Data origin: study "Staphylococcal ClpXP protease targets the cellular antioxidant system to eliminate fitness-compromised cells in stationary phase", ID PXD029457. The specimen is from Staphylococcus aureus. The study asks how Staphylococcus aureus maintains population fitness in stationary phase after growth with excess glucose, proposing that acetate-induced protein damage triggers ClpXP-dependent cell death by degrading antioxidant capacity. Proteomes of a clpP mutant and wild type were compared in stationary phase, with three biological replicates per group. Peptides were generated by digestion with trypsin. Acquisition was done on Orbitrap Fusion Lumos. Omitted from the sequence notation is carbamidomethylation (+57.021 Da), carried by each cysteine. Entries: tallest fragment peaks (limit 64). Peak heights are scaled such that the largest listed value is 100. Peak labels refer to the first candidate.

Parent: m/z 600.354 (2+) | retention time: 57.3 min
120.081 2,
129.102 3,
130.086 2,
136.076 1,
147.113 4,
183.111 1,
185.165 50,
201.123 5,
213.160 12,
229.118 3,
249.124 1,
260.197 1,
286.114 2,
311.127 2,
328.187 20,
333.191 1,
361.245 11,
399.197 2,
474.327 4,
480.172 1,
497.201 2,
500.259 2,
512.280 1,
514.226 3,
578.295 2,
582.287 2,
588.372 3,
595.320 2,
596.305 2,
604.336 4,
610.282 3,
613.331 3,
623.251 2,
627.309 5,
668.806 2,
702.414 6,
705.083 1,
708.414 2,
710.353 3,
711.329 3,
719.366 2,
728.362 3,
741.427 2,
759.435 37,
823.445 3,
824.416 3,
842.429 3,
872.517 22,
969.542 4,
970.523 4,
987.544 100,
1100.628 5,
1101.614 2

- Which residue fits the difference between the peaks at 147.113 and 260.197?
  Delta = 113.084; match: leucine or isoleucine (L/I) (residue mass 113.084).

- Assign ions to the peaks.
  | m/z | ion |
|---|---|
| 147.11 | y1 |
| 260.20 | y2 |
| 361.25 | y3 |
| 474.33 | y4 |
| 588.37 | y5 |
| 702.41 | y6 |
| 759.44 | y7 |
| 872.52 | y8 |
| 987.54 | y9 |
| 1100.63 | y10 |
| 213.16 | b2 |
| 328.19 | b3 |
| 129.10 | y1-H2O |
| 130.09 | y1-NH3 |
| 741.43 | y7-H2O |
| 969.54 | y9-H2O |
| 970.52 | y9-NH3 |
| 185.17 | a2 |
| 201.12 | internal ID-CO |
| 229.12 | internal ID |
| 286.11 | internal GNN |
| 399.20 | internal LGNN |

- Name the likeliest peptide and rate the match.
  VIDLGNNITIK
Posterior probability: 99%
Competing matches: none found

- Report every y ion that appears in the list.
  y1, y2, y3, y4, y5, y6, y7, y8, y9 and y10.

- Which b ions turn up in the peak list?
  b2 and b3.

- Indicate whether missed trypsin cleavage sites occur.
  None were missed.

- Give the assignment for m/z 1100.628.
  The ion y10 gives the peak at m/z 1100.628; it corresponds to the last 10 residues (IDLGNNITIK), charge 1+.